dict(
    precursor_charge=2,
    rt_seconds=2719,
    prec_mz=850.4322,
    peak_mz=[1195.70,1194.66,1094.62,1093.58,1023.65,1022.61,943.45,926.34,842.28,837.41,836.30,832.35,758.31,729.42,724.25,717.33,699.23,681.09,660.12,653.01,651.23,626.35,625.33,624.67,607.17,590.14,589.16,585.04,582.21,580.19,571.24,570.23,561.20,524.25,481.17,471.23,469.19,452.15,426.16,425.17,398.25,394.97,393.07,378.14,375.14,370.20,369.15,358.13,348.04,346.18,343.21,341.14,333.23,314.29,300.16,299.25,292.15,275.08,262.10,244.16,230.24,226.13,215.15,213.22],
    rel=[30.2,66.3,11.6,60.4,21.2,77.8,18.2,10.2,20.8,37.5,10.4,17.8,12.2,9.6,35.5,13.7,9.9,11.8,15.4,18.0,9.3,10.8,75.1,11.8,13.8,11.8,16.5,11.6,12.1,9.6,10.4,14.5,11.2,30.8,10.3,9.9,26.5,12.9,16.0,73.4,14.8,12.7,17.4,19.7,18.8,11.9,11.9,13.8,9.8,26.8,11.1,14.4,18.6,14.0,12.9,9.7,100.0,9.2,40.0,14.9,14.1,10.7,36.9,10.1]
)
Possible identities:
#1 DVYQTAGQLVTVYDK - 99%
Chemical formula: C76H118N18O26
Precursor error: +2.0 ppm
Bond coverage: 11 of 14
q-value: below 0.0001
Source protein: Uncharacterized protein YhfF (yhfF, O07604)
Residues: 48-62
Taxon: Bacillus subtilis
Neutral mass: 1698.850 Da
Peak assignments: {"b2": 215.15, "y2": 262.10, "b3": 378.14, "y3": 425.17, "y3 isotope": 426.16, "y4": 524.25, "b5-H2O": 589.16, "b5": 607.17, "y5": 625.33, "y5 isotope": 626.35, "b7-H2O": 717.33, "y6": 724.25, "y7": 837.41, "y9": 1022.61, "y9 isotope": 1023.65, "y10": 1093.58, "y10 isotope": 1094.62, "y11": 1194.66, "y11 isotope": 1195.70}

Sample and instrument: The sample material stems from Bacillus subtilis subsp. subtilis NCIB 3610 = ATCC 6051 = DSM 10. The sample: strain: NCIB 3610; material: pellicle biofilm cells; time: 32 h. Peptides were generated by digestion with trypsin. These are HCD spectra. Low-resolution MS/MS; allow 0.5 m/z on fragment masses.